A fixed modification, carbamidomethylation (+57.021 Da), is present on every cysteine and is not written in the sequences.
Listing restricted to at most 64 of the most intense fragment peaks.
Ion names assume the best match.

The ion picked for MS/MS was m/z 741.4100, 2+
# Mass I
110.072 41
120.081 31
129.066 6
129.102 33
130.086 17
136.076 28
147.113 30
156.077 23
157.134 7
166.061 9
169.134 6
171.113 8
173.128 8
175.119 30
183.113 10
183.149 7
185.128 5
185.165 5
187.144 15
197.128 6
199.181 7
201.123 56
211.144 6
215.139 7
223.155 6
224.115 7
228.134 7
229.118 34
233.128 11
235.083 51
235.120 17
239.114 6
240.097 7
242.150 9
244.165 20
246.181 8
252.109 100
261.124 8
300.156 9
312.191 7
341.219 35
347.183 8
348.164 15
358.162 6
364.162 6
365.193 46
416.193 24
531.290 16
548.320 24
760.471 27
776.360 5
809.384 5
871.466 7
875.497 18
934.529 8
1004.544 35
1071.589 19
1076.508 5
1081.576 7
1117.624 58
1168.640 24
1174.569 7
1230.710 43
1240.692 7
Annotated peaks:
m/z 175.119: y1+ +R
m/z 548.320: y4+ +PIY
m/z 760.471: y6+ +LV
m/z 875.497: y7+ +D
m/z 1004.544: y8+ +E
m/z 1117.624: y9+ +I
m/z 1230.710: y10+ +L
m/z 252.109: b2+ +NH
m/z 365.193: b3+ +L
m/z 531.290: y4-NH3+
m/z 235.083: b2-NH3+
m/z 347.183: b3-H2O+
m/z 348.164: b3-NH3+
m/z 224.115: a2+
m/z 169.134: internal VP-CO
m/z 183.149: internal PI-CO
m/z 197.128: internal VP
m/z 201.123: internal DL-CO
m/z 211.144: internal PI
m/z 229.118: internal DL
m/z 358.162: internal IED
m/z 110.072: H immonium
m/z 136.076: Y immonium
What it could be:
* NHLIEDLVPIYR (confidence 99%)
Chemical formula: C68H108N18O19 | Calculated mass: 1480.8038 Da | Mass error: +1.1 ppm | Backbone bonds with an ion: 7 of 11 | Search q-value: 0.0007 | Neutral mass: 1480.805 Da

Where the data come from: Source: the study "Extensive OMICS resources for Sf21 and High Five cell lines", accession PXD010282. Species listed for the study: Spodoptera frugiperda and Trichoplusia ni. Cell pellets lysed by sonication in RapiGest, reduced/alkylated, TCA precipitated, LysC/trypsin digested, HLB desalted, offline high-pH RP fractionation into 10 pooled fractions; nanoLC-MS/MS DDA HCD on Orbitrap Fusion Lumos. Experimental condition: strain: Sf21; material: cells; extract: tryptic peptides, high pH reversed-phase prefractionated; method: MaxQuant Andromeda peak list, HCD FTMS. Proteins were subjected to digestion with trypsin. Where isotope peaks gave a fragment's charge, it was converted to its singly charged m/z.